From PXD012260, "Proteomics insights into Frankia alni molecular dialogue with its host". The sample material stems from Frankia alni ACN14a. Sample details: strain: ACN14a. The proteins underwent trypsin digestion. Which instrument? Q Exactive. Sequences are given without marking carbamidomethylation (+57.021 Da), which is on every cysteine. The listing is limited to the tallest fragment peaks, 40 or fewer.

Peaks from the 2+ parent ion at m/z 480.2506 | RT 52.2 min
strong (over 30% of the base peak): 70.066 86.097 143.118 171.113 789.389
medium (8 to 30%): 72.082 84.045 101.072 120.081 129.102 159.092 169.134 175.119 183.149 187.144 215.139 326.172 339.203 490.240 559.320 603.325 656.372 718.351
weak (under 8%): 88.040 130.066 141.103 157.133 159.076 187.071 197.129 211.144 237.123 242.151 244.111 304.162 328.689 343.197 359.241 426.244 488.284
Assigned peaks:
mz,ion
175.119,y1 +R
304.162,y2 +E
490.240,y3 +W
603.325,y4 +L
718.351,y5 +D
789.389,y6 +A
171.113,b2 +GL
242.151,b3 +A
143.118,a2
159.076,internal AD-CO
187.071,internal AD
84.045,Imm-E-H2O
86.097,Imm-L/I
88.040,Imm-D
159.092,Imm-W
Matches:
#1 GLADLWER	high
Modifications: none; Chemical formula: C43H66N12O13; Calculated monoisotopic mass: 958.4872 Da; Error: -0.6 ppm; Explained intensity: 56%; Backbone bonds with an ion: 6 of 7; From protein: Terpene synthase (FRAAL6507, Q0RBQ4); Protein positions: 527-534; Organism: Frankia alni; Observed mass: 958.487 Da
Looks chimeric with: TLIPLDQPAELAR (3+), giving b2 215.139, y3 359.241, y4 488.284, y5 559.320, y6 656.372